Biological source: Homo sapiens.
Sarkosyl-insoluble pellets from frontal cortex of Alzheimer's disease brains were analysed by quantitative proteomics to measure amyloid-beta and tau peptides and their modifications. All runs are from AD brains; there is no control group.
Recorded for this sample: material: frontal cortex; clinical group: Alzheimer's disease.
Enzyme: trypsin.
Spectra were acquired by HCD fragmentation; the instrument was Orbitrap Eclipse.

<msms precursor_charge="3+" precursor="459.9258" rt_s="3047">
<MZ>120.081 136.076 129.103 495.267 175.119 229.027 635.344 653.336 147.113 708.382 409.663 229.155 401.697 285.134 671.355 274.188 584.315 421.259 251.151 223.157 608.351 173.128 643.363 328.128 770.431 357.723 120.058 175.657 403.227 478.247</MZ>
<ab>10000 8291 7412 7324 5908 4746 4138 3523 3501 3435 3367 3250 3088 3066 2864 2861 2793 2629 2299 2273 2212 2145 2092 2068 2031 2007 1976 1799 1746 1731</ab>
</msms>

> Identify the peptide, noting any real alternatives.
HLGIYSVLPNHK
P(correct): 99%

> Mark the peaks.
129.103 (y1-H2O), 136.076 (imm Y), 147.113 (y1), 223.157 (a2), 251.151 (b2), 421.259 (b4), 478.247 (y4-NH3), 495.267 (y4), 584.315 (b5), 608.351 (y5), 653.336 (b6-H2O), 671.355 (b6), 770.431 (b7)